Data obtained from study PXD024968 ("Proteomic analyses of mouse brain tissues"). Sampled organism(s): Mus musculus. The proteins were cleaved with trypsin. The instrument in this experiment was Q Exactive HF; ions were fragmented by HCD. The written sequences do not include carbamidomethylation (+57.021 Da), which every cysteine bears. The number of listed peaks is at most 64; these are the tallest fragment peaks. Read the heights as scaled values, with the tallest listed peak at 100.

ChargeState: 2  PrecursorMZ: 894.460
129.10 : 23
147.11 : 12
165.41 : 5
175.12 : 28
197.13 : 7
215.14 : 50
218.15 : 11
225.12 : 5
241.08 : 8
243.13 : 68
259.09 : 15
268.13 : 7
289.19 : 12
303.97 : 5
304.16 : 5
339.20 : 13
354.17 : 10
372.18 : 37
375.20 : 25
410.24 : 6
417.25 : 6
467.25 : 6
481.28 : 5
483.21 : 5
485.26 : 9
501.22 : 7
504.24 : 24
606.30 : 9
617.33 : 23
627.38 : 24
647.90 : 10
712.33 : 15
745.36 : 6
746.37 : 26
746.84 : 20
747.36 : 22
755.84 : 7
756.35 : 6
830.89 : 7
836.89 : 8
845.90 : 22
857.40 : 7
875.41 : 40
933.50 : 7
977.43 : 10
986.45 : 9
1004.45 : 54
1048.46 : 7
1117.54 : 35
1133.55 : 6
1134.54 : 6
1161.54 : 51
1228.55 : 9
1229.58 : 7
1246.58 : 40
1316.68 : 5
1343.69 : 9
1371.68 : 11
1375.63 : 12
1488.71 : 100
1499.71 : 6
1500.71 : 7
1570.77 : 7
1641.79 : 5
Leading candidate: MSCDVRLDAIPIQAAK
Assignment confidence: near certain, 99%
Modified residues: only the fixed ones | Calculated mass: 1786.9070 Da | Intensity explained: 18% | Backbone bonds with an ion: 8 of 15 | Neutral mass: 1786.905 Da | Order taken from the database: M1-D4, V5-D8, P11-I12
Fragment ions:
147.11: y1
218.15: y2
289.19: y3
417.25: y4
627.38: y6
647.90: y12^2
977.43: b8
1048.46: b9
1161.54: b10
1371.68: b12
1570.77: b14
129.10: y1-H2O
1343.69: a12